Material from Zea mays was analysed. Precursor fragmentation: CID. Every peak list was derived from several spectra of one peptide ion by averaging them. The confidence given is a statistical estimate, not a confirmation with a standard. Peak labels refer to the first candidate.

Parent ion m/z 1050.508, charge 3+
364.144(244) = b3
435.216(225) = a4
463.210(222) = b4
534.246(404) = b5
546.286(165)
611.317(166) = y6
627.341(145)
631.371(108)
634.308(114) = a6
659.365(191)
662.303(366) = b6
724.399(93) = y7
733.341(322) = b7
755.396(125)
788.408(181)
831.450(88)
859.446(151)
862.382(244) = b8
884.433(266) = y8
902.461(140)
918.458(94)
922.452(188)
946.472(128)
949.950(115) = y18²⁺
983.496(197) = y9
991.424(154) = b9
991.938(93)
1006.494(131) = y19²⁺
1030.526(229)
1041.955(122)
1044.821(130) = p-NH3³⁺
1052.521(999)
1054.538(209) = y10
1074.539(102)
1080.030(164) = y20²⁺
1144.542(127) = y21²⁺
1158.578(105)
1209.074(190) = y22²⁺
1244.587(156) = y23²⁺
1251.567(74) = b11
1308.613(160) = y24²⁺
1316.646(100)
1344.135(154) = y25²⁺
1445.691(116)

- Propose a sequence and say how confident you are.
  FTDVAQAEEFIDETSIDALAVC[+57.0215]IGNVHGK (0.99)

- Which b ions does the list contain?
  b3, b4, b5, b6, b7, b8, b9 and b11.

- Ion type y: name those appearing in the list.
  y6, y7, y8, y9, y10, y18, y19, y20, y21, y22, y23, y24 and y25.

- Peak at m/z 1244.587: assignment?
  The peak at m/z 1244.587 is the ion y23²⁺, which here means the last 23 residues (AEEFIDETSIDALAVCIGNVHGK), charge 2+.